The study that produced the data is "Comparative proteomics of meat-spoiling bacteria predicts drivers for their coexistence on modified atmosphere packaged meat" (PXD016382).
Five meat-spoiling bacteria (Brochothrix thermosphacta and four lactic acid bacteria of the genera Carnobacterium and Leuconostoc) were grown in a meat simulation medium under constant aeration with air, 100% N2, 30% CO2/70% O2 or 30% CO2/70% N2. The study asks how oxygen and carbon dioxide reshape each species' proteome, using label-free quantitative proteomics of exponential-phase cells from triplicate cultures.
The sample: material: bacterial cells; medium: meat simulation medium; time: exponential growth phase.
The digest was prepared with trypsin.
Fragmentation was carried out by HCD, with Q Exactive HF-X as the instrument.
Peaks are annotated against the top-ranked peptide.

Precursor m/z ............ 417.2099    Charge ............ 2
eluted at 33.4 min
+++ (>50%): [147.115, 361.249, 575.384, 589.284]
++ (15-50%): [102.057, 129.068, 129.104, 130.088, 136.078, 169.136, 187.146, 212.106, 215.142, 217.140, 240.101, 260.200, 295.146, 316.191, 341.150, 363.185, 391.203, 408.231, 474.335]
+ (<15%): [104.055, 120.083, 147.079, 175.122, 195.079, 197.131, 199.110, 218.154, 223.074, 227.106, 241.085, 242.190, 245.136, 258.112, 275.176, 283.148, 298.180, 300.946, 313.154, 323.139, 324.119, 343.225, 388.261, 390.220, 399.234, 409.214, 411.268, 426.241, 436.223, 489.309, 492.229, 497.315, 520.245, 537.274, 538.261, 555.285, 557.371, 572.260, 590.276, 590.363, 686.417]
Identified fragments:
imm(E) 102.057
imm(M) 104.055
y1 175.122
a2 217.140
b2 245.136
y5 2+ 295.146
y3 363.185
y4 492.229
y5-NH3 572.260
y5 589.284
Proposed peptide: IMPEGMR (confidence 80%)
Neutral mass: 832.405 Da